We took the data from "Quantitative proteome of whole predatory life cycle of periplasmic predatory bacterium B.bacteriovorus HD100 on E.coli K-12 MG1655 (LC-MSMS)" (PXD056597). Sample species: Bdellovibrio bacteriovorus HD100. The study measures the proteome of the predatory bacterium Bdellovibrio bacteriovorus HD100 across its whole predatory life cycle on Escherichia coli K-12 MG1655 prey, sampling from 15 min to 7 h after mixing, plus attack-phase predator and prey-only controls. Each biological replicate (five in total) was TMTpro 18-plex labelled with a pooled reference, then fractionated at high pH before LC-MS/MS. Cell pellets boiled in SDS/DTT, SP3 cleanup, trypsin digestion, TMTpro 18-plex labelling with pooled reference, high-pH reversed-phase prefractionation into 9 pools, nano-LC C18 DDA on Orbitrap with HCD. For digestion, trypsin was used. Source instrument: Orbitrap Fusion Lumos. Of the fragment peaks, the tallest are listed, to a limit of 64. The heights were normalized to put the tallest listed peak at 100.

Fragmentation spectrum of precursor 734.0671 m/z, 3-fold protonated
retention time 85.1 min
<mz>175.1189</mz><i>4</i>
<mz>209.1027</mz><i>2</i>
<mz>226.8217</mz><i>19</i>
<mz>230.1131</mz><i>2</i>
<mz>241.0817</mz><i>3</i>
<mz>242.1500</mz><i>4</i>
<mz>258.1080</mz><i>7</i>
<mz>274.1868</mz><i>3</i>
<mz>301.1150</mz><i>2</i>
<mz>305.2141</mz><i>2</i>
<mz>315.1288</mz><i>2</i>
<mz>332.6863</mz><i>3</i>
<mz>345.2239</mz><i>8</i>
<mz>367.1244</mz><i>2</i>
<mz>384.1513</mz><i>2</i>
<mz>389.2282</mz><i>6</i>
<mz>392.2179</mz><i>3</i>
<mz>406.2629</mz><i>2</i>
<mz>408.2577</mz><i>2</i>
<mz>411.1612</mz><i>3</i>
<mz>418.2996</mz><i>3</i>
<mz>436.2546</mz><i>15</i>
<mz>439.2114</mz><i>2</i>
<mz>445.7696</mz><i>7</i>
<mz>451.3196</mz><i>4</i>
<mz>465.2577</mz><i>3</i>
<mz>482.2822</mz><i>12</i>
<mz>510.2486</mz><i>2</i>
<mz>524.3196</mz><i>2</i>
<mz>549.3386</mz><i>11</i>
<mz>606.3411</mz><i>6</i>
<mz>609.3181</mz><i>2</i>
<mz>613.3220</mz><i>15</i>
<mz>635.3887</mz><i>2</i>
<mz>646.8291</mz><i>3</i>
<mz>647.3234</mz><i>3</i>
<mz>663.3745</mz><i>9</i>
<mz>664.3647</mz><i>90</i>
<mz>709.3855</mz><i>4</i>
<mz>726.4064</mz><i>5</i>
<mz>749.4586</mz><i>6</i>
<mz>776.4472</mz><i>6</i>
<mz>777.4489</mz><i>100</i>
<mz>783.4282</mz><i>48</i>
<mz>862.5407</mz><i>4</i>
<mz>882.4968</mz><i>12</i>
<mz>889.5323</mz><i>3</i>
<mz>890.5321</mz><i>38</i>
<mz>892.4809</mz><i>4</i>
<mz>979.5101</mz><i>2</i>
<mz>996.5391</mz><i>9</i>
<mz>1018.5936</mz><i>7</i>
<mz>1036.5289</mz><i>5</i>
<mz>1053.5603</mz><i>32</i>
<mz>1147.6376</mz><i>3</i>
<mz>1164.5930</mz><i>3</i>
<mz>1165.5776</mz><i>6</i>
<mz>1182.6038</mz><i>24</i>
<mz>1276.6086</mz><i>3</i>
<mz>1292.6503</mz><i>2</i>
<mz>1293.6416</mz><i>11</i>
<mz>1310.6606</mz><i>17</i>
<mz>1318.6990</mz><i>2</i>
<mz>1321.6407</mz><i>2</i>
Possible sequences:
  (+304.21)-MIDLIQEGNVGLMHAVR 99%
Modified residues: a TMTpro tag on the N-terminus
Molecular formula: C89[13C]7H163N25[15N]2O27S2
Theoretical neutral mass: 2199.1829 Da
Mass error: -1.5 ppm
Bonds covered: 16 of 16
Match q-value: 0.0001
From protein: RNA polymerase sigma factor (rp32, Q6MI57)
Position in protein: 162-178
Precursor neutral mass: 2199.179 Da
Residues the ladder does not order: none
Peak annotations:
  175.12 y1
  209.10 int(HA)
  230.11 int(QE-CO)
  242.15 int(IQ)
  258.11 int(QE)
  274.19 y2
  301.12 int(EGN)
  305.21 intact tag
  315.13 int(QEG)
  345.22 y3
  392.22 y7++
  408.26 a1
  436.25 b1
  439.21 int(GLMH)
  465.26 y4-NH3
  482.28 y4
  549.34 b2
  613.32 y5
  646.83 y12-H2O++
  647.32 y12-NH3++
  664.36 b3
  709.39 y6-NH3
  726.41 y6
  749.46 a4
  777.45 b4
  783.43 y7
  862.54 a5
  882.50 y8
  890.53 b5
  979.51 y9-NH3
  996.54 y9
  1018.59 b6
  1036.53 y10-NH3
  1053.56 y10
  1147.64 b7
  1164.59 y11-H2O
  1165.58 y11-NH3
  1182.60 y11
  1292.65 y12-H2O
  1293.64 y12-NH3
  1310.66 y12
  1318.70 b9